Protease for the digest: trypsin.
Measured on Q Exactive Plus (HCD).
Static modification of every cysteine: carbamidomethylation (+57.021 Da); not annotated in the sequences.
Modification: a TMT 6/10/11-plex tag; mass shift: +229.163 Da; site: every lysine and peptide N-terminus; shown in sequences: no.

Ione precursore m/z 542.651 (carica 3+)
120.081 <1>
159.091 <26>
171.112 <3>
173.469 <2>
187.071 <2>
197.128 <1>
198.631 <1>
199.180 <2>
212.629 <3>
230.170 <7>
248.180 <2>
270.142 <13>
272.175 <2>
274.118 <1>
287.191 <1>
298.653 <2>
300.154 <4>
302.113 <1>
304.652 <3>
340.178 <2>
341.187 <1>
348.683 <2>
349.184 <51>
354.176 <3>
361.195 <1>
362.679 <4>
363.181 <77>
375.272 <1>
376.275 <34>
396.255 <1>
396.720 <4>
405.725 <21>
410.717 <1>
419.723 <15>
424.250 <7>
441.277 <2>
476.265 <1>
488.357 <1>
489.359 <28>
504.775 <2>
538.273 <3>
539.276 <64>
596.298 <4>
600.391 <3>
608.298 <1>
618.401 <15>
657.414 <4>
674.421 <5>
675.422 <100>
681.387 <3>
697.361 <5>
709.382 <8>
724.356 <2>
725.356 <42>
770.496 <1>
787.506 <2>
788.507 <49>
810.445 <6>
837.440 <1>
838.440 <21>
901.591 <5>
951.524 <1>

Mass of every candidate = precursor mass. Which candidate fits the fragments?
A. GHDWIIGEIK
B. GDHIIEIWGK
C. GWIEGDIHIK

A
Matched b and y ions per candidate: 18 for A, 4 for B and 3 for C.

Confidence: secure, 99%
Fragment annotation: W immonium = 159.091, internal IG = 171.112, internal GE = 187.071, b2 2+ = 212.629, intact tag = 230.170, b3 2+ = 270.142, internal DW-CO = 274.118, b1 = 287.191, internal IGE = 300.154, internal DW = 302.113, b4-H2O 2+ = 354.176, b4 2+ = 363.181, y1 = 376.275, a2 = 396.255, b5-H2O 2+ = 410.717, b5 2+ = 419.723, b2 = 424.250, b6 2+ = 476.265, y2 = 489.359, b7 2+ = 504.775, b3 = 539.276, y3-H2O = 600.391, y3 = 618.401, y4-H2O = 657.414, y4 = 675.422, a4 = 697.361, b4 = 725.356, y5-H2O = 770.496, y5 = 788.507, a5 = 810.445, b5 = 838.440, y6 = 901.591, b6 = 951.524